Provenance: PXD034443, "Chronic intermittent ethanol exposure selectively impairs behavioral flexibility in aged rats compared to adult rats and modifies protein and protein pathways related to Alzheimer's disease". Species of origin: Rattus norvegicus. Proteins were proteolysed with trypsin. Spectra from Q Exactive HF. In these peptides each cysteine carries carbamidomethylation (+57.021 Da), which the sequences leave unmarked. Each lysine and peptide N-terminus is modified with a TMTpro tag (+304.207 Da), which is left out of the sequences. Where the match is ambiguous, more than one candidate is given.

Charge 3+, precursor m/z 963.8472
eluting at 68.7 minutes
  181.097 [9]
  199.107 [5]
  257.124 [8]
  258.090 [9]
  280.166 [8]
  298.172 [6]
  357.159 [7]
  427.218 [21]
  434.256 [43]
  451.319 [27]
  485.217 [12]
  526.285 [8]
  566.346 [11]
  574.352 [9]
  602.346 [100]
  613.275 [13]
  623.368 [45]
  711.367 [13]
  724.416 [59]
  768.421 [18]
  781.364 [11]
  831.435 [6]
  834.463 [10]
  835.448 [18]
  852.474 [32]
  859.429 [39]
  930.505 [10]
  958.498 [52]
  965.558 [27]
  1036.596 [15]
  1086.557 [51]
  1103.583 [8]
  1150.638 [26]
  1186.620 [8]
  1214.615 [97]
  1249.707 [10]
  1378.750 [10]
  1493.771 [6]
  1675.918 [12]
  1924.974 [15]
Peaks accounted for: y1 451.319; y2 566.346; y3 623.368; y4 724.416; y5 852.474; y6 965.558; y7 1036.596; y8 1150.638; y9 1249.707; y10 1378.750; y13 1675.918; b1 434.256; b3 602.346; b5 859.429; b6 958.498; b7 1086.557; b8 1214.615; b15 1924.974; y5-H2O 834.463; y5-NH3 835.448; b11-H2O 1493.771; a3 574.352; a5 831.435; a6 930.505; a8 1186.620; internal PT-H2O 181.097; internal PT 199.107; internal QQ 257.124; internal PC 258.090; internal PCV 357.159; internal PTVE 427.218; internal PCVQ 485.217; internal PTVEV 526.285; internal PCVQQ 613.275
Leading candidate: EPAPCVQQPTVEVNALQTGDK
Reliability: 99%
Close rivals: -
Elemental formula: C112[13C]14H207N29[15N]4O41S
Share of listed intensity explained: 93%
Bonds covered: 16 of 20
Organism: Rattus norvegicus
Observed mass: 2888.520 Da